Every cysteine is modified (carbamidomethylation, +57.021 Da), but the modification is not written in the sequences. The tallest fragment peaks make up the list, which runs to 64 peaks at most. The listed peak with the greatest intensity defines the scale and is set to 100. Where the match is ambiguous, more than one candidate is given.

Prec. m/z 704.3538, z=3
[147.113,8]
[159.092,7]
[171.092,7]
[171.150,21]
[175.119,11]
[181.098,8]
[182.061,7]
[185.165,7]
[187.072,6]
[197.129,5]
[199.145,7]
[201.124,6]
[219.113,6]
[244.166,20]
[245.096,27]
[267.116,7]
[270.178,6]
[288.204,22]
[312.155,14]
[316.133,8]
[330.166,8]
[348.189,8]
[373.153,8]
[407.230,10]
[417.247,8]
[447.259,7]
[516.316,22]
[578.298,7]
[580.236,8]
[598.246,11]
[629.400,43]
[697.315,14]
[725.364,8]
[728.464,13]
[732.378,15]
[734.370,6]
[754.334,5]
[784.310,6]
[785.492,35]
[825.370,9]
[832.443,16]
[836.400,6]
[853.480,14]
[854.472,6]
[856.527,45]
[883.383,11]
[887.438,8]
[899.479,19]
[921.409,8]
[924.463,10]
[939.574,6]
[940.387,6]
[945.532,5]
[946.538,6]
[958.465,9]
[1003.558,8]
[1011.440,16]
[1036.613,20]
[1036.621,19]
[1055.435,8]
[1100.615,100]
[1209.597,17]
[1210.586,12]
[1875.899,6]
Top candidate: ADPTD(-h2o)SSQVGAPM(ox)AGVLVELR
Probability correct: 50%
Alternative assignments: ADPT(-h2o)DSSQVGAPM(ox)AGVLVELR - 15%; ADPTDS(-h2o)SQVGAPM(ox)AGVLVELR - 5%; ADPTDSS(-h2o)QVGAPM(ox)AGVLVELR - 5%; none of these - 25%
The fragments leave the site open.
Labelled peaks (best match):
m/z 175.119: y1
m/z 288.204: y2
m/z 417.247: y3
m/z 516.316: y4
m/z 629.400: y5
m/z 728.464: y6
m/z 785.492: y7
m/z 856.527: y8
m/z 1003.558: y9
m/z 1100.615: y10
m/z 187.072: b2
m/z 784.310: b8
m/z 883.383: b9
m/z 1011.440: b11
m/z 1036.621: y10-CH4SO
m/z 245.096: int. PM(ox)
m/z 316.133: int. APM(ox)
m/z 373.153: int. GAPM(ox)
m/z 598.246: int. PTD(-h2o)SSQ

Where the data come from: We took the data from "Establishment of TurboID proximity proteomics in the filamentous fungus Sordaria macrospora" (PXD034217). The sample originates from Sordaria macrospora. Experimental condition: material: mycelium; medium: Sordaria Westergaard's medium with 50 nM biotin and 40 mg/L arginine; time: 4 days growth; treatment: biotin boost 10 µM, 30 min; extract: biotin affinity purification (Strep-Tactin). Proteolysis was carried out with trypsin. MS/MS acquired on Q Exactive HF. Peaks come from MaxQuant's processed lists, in which most multiply charged fragments are given as 1+.